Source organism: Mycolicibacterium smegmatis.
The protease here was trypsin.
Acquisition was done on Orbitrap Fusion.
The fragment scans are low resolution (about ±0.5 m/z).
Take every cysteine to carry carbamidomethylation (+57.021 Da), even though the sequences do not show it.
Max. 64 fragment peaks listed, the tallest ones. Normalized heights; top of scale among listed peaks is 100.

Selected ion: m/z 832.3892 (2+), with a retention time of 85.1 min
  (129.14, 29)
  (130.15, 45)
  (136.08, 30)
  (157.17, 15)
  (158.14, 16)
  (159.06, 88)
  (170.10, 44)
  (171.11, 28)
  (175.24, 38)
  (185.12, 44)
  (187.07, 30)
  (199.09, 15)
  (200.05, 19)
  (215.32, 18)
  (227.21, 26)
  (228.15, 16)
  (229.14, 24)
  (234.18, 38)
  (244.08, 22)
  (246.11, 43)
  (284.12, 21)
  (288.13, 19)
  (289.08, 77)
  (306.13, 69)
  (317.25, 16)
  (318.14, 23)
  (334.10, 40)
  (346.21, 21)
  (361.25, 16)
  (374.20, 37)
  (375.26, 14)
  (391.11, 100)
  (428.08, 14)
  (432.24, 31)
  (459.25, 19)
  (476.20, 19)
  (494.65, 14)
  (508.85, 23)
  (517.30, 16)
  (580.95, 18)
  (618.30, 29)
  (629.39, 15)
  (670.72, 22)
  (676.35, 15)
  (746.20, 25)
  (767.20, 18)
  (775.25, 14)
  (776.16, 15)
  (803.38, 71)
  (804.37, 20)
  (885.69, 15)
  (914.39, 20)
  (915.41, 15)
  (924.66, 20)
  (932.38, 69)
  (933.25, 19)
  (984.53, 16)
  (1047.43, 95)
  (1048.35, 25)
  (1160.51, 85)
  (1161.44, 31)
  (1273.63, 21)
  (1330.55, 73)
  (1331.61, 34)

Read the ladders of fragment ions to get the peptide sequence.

Precursor record: m/z 832.3892 | charge 2+ | neutral mass 1662.764 Da.

Beginning at water plus a proton (19.018), read the y ions from the C-terminus:
y1 175.24: +156.22 = R
y2 246.11: +70.87 = A
y 432.24: +186.13 = a gap consistent with W, or A + D, or E + G, or S + V
y 618.30: +186.06 = a gap consistent with W, or A + D, or E + G, or S + V
y 746.20: +127.90 = K/Q
y 803.38: +57.18 = G
y 932.38: +129.00 = E
y 1047.43: +115.05 = D
y 1160.51: +113.08 = L/I
y 1273.63: +113.12 = L/I
y 1330.55: +56.92 = G
Subtracting the last y ion from MH+: 333.22 = a gap consistent with F + W, or M(+15.99) + W

b series from the N-terminal end, starting value H+ (1.007):
b2 334.10: +333.09 = a gap consistent with F + W, or M(+15.99) + W
b3 391.11: +57.01 = G

These steps get as far as [gap 333.09]GLLDEG(K/Q)[gap 186.06][gap 186.13]AR, leaving the gaps open. Any L could be I.

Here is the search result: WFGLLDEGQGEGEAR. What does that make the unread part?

WF weighs 333.148, for the gap of 333.09.
GE weighs 186.064, for the gap of 186.06.
GE weighs 186.064, for the gap of 186.13.
Whole peptide: calculated 1662.764 Da, measured 1662.764.

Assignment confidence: 99%
Ions assigned:
391.11	b3
1047.43	y10
1160.51	y11
1330.55	y13
803.38	y8
932.38	y9
306.13	a2
246.11	y2
334.10	b2
175.24	y1
1331.61	y13 isotope
432.24	y4
1161.44	y11 isotope
618.30	y6
1048.35	y10 isotope
746.20	y7
229.14	y2-NH3
1273.63	y12
804.37	y8 isotope
914.39	y9-H2O
476.20	a4
933.25	y9 isotope
580.95	y11^2
158.14	y1-NH3
157.17	y1-H2O